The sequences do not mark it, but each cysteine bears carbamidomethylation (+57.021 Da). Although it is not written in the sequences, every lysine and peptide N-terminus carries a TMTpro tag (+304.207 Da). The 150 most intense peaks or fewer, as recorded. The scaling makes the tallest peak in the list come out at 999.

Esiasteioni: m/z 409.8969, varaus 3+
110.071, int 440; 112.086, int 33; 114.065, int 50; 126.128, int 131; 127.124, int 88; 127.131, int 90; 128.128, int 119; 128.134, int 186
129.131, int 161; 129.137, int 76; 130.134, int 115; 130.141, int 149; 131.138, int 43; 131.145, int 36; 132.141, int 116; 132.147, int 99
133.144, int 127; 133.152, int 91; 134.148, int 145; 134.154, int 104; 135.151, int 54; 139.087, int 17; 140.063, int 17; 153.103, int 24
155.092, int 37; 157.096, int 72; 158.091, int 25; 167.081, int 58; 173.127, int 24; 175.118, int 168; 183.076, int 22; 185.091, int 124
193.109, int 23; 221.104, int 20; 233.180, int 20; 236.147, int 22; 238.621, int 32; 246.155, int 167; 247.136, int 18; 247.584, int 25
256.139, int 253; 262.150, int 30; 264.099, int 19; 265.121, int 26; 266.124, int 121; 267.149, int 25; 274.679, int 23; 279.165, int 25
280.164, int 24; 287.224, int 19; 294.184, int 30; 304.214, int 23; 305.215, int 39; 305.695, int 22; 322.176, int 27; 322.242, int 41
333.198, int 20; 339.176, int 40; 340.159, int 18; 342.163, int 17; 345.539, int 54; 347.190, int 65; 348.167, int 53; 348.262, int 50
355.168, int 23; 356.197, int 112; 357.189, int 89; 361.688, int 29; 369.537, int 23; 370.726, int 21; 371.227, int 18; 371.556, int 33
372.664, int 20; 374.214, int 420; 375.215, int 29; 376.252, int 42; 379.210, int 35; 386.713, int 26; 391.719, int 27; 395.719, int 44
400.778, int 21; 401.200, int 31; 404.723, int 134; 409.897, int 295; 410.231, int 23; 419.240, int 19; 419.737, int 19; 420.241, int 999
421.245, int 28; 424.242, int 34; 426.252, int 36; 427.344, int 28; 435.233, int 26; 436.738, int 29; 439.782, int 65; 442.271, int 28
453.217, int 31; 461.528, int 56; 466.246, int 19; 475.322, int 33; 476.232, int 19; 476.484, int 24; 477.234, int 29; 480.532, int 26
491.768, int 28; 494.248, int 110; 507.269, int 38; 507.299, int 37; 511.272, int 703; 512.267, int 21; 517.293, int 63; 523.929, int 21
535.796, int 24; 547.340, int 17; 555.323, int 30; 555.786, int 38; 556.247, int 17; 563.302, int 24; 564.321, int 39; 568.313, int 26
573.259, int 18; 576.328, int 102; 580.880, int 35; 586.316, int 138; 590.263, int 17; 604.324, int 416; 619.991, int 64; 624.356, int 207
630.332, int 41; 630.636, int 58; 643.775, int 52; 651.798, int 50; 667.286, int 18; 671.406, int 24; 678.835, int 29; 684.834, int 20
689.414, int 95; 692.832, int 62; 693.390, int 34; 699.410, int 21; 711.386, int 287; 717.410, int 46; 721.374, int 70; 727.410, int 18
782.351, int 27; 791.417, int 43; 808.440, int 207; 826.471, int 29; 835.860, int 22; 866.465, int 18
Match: DPSIHQAR
Confidence: 0.99
Modified residues: only the fixed ones | Precursor mass error: -0.3 ppm | Share of listed intensity explained: 74% | Bond coverage: 7 of 7 | Protein's organism: Homo sapiens
Interpreted peaks: 175.118 (y1) | 246.155 (y2) | 374.214 (y3) | 511.272 (y4) | 256.139 (y4²⁺) | 624.356 (y5) | 711.386 (y6) | 356.197 (y6²⁺) | 808.440 (y7) | 404.723 (y7²⁺) | 420.241 (b1) | 517.293 (b2) | 604.324 (b3) | 717.410 (b4) | 491.768 (b6²⁺) | 158.091 (y1-NH3) | 357.189 (y3-NH3) | 494.248 (y4-NH3) | 347.190 (y6-H2O²⁺) | 791.417 (y7-NH3) | 395.719 (y7-H2O²⁺) | 586.316 (b3-H2O) | 576.328 (a3) | 689.414 (a4) | 409.897 (p³⁺) | 157.096 (int(PS-CO)) | 167.081 (int(PS-H2O)) | 185.091 (int(PS)) | 266.124 (int(HQ)) | 379.210 (int(IHQ)) | 435.233 (int(PSIH)) | 110.071 (imm. H) | 112.086 (imm. R-NH3) | 305.215 (whole tag) | 126.128 (reporter ion) | 127.124 (reporter ion) | 127.131 (reporter ion) | 128.128 (reporter ion) | 128.134 (reporter ion) | 129.131 (reporter ion) | 129.137 (reporter ion) | 130.134 (reporter ion) | 130.141 (reporter ion) | 131.138 (reporter ion) | 131.145 (reporter ion) | 132.141 (reporter ion) | 132.147 (reporter ion) | 133.144 (reporter ion) | 133.152 (reporter ion) | 134.148 (reporter ion) | 134.154 (reporter ion) | 135.151 (reporter ion) | 375.215 (y3 13C) | 410.231 (p³⁺ 13C) | 421.245 (b1 13C)

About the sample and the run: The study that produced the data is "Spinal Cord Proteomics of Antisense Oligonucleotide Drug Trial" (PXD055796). Source species: Homo sapiens. Experimental condition: run type: fraction series; material: spinal cord tissue; extract: high-pH reversed-phase peptide fraction; fraction: 49. Proteins were digested with trypsin. Run on Orbitrap Astral, fragmented with HCD.